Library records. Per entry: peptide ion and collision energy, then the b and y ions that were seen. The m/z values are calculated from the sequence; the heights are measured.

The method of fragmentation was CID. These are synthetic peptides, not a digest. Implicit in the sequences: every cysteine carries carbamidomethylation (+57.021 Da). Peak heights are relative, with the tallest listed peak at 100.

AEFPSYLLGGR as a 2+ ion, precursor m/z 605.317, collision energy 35
175.119(1) = y1
201.087(8) = b2
232.140(1) = y2
289.162(7) = y3
348.155(15) = b3
383.216(1) = y7(2+)
402.246(7) = y4
431.743(18) = y8(2+)
445.208(1) = b4
505.277(100) = y9(2+)
515.330(7) = y5
532.240(1) = b5
569.798(1) = y10(2+)
678.393(3) = y6
695.304(4) = b6
765.425(5) = y7
808.388(5) = b7
862.478(76) = y8
921.472(8) = b8
978.493(2) = b9
1009.547(17) = y9
1035.515(1) = b10

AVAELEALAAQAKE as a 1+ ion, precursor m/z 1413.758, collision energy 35
475.251(4) = y4
484.277(6) = b5
546.288(20) = y5
613.319(11) = b6
617.325(29) = y6
684.356(40) = b7
730.409(18) = y7
797.440(63) = b8
801.446(29) = y8
868.477(100) = b9
930.489(10) = y9
939.515(68) = b10
1043.573(22) = y10
1067.573(25) = b11
1138.610(92) = b12
1172.616(9) = y11
1243.653(18) = y12
1266.705(8) = b13
1342.721(2) = y13

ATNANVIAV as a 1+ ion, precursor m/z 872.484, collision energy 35
287.135(1) = b3
302.207(1) = y3
358.172(3) = b4
401.276(1) = y4
472.215(6) = b5
515.319(2) = y5
571.283(78) = b6
586.356(2) = y6
684.367(100) = b7
700.399(4) = y7
755.405(91) = b8
801.446(1) = y8